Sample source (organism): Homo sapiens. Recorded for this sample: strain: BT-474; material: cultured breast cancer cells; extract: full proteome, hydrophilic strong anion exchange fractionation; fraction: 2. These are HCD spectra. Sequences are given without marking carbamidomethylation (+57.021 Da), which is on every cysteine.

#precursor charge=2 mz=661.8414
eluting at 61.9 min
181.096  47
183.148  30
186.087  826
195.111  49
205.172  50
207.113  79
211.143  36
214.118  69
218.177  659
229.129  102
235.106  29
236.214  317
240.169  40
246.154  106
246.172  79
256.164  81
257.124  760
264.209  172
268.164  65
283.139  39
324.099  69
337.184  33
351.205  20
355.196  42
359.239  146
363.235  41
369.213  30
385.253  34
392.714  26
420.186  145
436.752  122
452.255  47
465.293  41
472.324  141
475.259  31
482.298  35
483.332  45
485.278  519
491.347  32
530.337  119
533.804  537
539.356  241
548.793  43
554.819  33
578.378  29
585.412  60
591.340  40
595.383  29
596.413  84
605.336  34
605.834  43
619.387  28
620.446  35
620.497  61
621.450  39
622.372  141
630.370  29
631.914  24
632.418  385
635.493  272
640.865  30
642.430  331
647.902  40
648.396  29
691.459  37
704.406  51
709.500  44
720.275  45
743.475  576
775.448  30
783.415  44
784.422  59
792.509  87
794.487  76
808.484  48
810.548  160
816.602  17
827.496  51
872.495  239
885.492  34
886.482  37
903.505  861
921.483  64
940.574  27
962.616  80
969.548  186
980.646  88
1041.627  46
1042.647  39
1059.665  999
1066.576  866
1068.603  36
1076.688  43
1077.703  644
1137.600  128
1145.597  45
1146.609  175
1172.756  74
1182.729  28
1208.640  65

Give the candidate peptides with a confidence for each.
1. [Carbamyl]-AAAYCTGLLLAR, fairly confident, 90%

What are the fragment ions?
186.09: b2
229.13: a3
246.15: y2
257.12: b3
359.24: y3
363.24: y7-H2O(2+)
420.19: b4
452.26: y8(2+)
472.32: y4
585.41: y5
642.43: y6
720.28: b7-H2O
743.48: y7
885.49: y8-H2O
886.48: y8-NH3
903.51: y8
1066.58: y9
1137.60: y10
1208.64: y11

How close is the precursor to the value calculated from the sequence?
The expected m/z is 661.8479, making the error -9.8 ppm.

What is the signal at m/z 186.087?
m/z 186.087, ion b2, the first 2 residues (AA), charge 1+.